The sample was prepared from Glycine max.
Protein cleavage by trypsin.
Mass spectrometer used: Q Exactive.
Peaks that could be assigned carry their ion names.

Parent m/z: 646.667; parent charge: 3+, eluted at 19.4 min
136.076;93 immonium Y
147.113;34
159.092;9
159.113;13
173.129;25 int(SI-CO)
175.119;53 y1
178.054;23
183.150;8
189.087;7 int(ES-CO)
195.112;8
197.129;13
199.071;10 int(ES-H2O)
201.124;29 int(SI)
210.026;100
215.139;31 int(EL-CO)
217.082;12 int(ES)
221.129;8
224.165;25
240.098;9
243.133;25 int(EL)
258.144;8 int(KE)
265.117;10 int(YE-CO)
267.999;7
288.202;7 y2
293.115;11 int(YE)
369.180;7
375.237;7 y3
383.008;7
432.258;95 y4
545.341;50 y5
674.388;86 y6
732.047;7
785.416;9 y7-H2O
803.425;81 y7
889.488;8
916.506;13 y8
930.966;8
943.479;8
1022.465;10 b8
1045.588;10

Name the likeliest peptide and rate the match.
KKEQYESELEELGSIR
Assignment confidence: confident, 99%

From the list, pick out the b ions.
b8.

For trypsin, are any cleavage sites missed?
The count is 2, after K1 and K2.